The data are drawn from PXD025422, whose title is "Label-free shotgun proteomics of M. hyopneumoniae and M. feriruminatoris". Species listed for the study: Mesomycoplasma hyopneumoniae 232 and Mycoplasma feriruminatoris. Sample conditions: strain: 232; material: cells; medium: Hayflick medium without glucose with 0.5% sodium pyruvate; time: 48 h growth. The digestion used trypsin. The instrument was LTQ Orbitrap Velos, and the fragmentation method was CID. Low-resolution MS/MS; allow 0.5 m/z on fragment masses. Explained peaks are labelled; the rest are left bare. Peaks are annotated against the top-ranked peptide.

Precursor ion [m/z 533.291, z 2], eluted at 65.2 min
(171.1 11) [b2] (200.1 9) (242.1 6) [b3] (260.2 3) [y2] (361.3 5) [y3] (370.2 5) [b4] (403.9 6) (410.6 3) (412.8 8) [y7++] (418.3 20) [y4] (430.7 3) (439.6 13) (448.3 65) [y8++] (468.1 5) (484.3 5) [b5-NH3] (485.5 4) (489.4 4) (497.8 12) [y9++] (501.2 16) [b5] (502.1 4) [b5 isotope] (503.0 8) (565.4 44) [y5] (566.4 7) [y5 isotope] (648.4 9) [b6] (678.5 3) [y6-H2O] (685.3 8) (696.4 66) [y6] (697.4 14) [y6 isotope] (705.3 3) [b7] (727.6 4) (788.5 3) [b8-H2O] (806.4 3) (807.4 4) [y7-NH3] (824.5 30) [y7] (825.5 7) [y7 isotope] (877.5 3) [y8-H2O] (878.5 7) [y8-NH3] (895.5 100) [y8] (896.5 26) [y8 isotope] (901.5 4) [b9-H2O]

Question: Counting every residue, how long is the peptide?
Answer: A total of 10 residues.

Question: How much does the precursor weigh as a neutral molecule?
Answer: Applying (m/z − 1.00728) × 2 yields 1064.567 Da.

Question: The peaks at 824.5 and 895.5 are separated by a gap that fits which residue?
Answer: Gap of 71.0 observed, consistent with residue mass 71.0 for alanine (A).

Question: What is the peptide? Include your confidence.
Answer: AVAQMFGTIK, 99%

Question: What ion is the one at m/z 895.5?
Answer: At m/z 895.5: y8, corresponding to the last 8 residues (AQMFGTIK), charge 1+.

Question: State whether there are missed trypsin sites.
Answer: There are none.

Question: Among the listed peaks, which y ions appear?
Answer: y2, y3, y4, y5, y6, y7, y8 and y9.

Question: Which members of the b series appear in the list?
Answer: b2, b3, b4, b5, b6 and b7.